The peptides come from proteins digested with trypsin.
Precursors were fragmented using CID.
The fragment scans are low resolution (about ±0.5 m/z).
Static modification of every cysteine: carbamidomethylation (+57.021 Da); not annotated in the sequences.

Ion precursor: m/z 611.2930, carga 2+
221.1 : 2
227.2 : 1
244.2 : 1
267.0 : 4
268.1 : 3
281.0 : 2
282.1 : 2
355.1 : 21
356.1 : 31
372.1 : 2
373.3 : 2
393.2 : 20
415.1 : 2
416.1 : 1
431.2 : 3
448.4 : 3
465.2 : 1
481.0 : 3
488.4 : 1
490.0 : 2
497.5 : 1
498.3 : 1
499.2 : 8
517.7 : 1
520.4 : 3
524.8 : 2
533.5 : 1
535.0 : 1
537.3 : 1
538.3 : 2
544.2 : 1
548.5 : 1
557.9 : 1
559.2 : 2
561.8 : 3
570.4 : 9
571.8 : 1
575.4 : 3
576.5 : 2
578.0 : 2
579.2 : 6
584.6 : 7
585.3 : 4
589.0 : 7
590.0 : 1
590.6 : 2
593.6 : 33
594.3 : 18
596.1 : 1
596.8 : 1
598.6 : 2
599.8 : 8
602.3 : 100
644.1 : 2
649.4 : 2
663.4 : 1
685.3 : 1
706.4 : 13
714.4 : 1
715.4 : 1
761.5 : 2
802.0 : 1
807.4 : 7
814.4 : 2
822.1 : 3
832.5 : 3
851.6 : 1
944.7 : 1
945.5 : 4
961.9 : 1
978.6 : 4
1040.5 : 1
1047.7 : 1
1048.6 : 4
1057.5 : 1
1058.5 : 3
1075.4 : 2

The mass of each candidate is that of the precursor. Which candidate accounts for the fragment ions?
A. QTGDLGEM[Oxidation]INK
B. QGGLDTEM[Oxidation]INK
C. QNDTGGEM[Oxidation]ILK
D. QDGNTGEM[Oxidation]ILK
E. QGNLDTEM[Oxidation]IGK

(D)

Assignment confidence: 0.99
Fragment annotation: 520.4 y4, 649.4 y5, 706.4 y6, 807.4 y7, 978.6 y9, 355.1 y3-H2O, 499.2 b5-NH3, 945.5 b9-NH3, 1058.5 b10-NH3, 602.3 parent-H2O^2+